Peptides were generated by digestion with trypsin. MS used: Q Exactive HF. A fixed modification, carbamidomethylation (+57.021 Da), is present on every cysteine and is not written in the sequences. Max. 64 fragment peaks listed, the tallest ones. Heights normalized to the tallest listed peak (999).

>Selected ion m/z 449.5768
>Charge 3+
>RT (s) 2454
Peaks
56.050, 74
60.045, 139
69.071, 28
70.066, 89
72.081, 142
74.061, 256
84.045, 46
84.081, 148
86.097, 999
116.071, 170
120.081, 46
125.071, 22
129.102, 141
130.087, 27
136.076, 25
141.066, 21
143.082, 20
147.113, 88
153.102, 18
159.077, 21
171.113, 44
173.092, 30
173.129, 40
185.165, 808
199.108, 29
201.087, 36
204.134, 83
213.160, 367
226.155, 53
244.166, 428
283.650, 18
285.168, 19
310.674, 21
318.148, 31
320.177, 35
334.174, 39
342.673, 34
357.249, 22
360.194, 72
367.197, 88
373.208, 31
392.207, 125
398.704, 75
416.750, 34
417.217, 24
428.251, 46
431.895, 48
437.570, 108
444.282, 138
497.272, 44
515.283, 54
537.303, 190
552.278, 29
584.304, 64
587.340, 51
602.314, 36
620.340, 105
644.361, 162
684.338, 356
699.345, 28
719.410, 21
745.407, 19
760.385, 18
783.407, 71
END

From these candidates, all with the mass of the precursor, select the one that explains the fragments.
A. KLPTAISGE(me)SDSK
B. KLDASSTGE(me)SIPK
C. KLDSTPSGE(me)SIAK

KLDASSTGE(me)SIPK, choice B. Compare the matched b and y ions: 2 for A, 14 for B and 2 for C.

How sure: fairly confident
Fragment assignments: imm. S at 60.045, imm. P at 70.066, y(1)²⁺ at 74.061, imm. K-NH3 at 84.081, imm. L/I at 86.097, y(1)-H2O at 129.102, y(1)-NH3 at 130.087, y(1) at 147.113, y(2)-H2O at 226.155, y(2) at 244.166, y(5)-H2O²⁺ at 285.168, y(3) at 357.249, y(7)²⁺ at 373.208, b(4) at 428.251, y(4) at 444.282, b(5)-H2O at 497.272, b(5) at 515.283, b(11)²⁺ at 552.278, b(6)-H2O at 584.304, y(5) at 587.340, b(6) at 602.314, y(6) at 644.361, y(7) at 745.407, b(8) at 760.385